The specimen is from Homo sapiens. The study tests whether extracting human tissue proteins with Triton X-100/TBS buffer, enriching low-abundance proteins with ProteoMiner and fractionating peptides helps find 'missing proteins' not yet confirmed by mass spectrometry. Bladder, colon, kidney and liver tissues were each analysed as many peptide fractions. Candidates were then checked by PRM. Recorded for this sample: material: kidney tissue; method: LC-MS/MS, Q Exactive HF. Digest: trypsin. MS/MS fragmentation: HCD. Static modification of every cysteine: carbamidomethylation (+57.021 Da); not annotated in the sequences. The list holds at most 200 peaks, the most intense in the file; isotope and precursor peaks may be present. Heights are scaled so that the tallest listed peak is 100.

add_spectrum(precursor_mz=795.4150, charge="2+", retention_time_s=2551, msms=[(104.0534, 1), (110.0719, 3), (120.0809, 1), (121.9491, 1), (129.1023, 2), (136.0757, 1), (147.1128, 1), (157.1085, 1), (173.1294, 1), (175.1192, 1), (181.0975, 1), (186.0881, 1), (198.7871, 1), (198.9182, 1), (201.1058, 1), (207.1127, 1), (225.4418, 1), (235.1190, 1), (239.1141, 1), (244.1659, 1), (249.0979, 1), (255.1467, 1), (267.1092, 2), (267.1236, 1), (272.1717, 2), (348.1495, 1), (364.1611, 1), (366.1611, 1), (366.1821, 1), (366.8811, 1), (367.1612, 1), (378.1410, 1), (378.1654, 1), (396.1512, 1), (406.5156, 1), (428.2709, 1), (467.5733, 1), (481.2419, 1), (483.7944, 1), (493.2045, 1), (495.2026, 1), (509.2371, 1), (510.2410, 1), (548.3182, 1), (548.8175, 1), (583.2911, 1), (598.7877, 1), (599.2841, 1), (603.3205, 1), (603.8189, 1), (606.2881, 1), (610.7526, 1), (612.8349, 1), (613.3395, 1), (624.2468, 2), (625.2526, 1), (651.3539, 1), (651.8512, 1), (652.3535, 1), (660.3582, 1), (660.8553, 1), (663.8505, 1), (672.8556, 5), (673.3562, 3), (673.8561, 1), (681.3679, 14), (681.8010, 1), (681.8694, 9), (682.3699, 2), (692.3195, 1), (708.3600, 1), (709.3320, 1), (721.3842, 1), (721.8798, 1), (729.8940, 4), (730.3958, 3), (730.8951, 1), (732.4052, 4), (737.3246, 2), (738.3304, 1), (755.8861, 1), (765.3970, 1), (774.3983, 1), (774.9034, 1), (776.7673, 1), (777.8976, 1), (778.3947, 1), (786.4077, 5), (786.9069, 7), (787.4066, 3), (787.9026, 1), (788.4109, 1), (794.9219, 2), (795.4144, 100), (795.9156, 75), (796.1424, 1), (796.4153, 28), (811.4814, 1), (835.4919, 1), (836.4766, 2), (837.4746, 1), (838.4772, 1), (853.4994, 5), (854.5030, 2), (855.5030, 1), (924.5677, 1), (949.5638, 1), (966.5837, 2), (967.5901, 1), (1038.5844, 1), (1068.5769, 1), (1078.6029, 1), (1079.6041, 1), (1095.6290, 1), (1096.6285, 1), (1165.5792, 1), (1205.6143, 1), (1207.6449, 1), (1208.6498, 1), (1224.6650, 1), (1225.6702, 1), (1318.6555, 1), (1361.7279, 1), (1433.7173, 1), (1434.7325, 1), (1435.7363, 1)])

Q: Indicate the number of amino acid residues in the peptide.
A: 13 amino acid residues.

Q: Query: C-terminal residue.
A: Arginine, symbol R.

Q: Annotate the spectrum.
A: immonium M (104.05), immonium H (110.07), y1-H2O (157.11), y1 (175.12), a2 (201.11), internal PH (235.12), internal HE-CO (239.11), internal HE-H2O (249.10), y2-NH3 (255.15), internal HE (267.11), y2 (272.17), b3-H2O (348.15), internal PHE (364.16), b3 (366.16), b3 isotope (367.16), internal HEE-H2O (378.14), internal HEE (396.15), y3 (428.27), y8++ (483.79), internal PHEE (493.20), b4 (495.20), internal HEEL (509.24), internal HEEL isotope (510.24), y9++ (548.32), y9++ isotope (548.82), internal PHEEL (606.29), y10++ (612.83), y10++ isotope (613.34), b5 (624.25), b5 isotope (625.25), y11-NH3++ (672.86), y11-NH3++ isotope (673.36), y11-NH3++ 2nd isotope (673.86), y11++ (681.37), y11++ isotope (681.87), y11++ 2nd isotope (682.37), b12++ (708.36), a6 (709.33), y12-NH3++ (721.38), y12++ (729.89), y12++ isotope (730.40), y12++ 2nd isotope (730.90), b6 (737.32), b6 isotope (738.33), prec-H2O++ (786.41), prec-NH3++ (786.91), prec-NH3++ isotope (787.41), prec-NH3++ 2nd isotope (787.90), prec-NH3++ 3rd isotope (788.41), prec++ (795.41), prec++ isotope (795.92), prec++ 2nd isotope (796.42), y7-H2O (835.49), y7-NH3 (836.48), y7-NH3 isotope (837.47), y7-NH3 2nd isotope (838.48), y7 (853.50), y7 isotope (854.50), y7 2nd isotope (855.50), y8-NH3 (949.56), y8 (966.58), y8 isotope (967.59), y9-NH3 (1078.60), y9-NH3 isotope (1079.60), y9 (1095.63), y9 isotope (1096.63), y10-NH3 (1207.64), y10-NH3 isotope (1208.65), y10 (1224.67), y10 isotope (1225.67), b11 (1318.66), y11 (1361.73)

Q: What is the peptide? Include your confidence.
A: MPHEELPSLQRPR (0.99)

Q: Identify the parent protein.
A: Ras GTPase-activating-like protein IQGAP2 (IQGAP2, Q13576), residues 1 to 13.

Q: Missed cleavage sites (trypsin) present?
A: No missed sites.

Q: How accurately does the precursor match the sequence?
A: Compared with the calculated m/z (795.4145), the error amounts to +0.7 ppm.